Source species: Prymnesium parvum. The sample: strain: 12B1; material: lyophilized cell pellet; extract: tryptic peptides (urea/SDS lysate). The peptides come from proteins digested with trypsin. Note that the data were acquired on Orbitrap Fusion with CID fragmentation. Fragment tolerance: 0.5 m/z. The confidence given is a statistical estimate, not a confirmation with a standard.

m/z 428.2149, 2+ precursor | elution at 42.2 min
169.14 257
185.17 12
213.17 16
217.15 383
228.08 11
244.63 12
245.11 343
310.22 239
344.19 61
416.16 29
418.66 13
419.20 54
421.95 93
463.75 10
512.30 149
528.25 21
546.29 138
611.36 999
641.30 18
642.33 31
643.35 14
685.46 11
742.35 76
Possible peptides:
#1 LMVSDYK - 0.99
Monoisotopic mass: 854.4208 Da
Share of listed intensity explained: 82%
Backbone bonds with an ion: 4 of 6
From protein: NAD-dependent epimerase/dehydratase domain-containing protein (AB1Y20_003681, A0AB34J5H8)
Order not fixed by the main ion series: S4-D5, Y6-K7
Ion assignments:
* 310.22 = y2
* 512.30 = y4
* 611.36 = y5
* 742.35 = y6
* 245.11 = b2
* 344.19 = b3
* 546.29 = b5
* 528.25 = b5-H2O
* 217.15 = a2
* 419.20 = parent-H2O(2+)